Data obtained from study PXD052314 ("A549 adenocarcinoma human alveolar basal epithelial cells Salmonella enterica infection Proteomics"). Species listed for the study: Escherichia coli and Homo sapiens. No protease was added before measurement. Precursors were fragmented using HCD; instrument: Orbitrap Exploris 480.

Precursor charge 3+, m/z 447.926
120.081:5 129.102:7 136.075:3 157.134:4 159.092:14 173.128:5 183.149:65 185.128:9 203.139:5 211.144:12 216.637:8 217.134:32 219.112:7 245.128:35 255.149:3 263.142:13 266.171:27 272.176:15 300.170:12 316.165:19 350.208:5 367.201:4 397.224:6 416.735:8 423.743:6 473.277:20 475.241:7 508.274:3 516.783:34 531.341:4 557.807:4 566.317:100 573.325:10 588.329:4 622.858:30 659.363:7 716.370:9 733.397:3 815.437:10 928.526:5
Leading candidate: PIWLVSDTRRV
ID confidence: almost certain, 99%
Modified residues: none; Calculated mass: 1340.7565 Da; Intensity explained: 60%; Backbone bonds with an ion: 6 of 10; Source protein: Phosphomevalonate kinase (PMVK, Q15126); Residues: 102-112; Protein's organism: Homo sapiens; Observed mass: 1340.756 Da; Stretches of unproven order: S6-D7, T8-V11
Fragment assignments: imm. W = 159.09; a2 = 183.15; b2 = 211.14; y4 2+ = 266.17; internal IW-CO = 272.18; internal IW = 300.17; y6 2+ = 367.20; b3 = 397.22; y7 2+ = 416.74; y8 2+ = 473.28; y4 = 531.34; y9-NH3 2+ = 557.81; y9 2+ = 566.32; y10 2+ = 622.86; y6-NH3 = 716.37; y6 = 733.40; y7-NH3 = 815.44; y8-NH3 = 928.53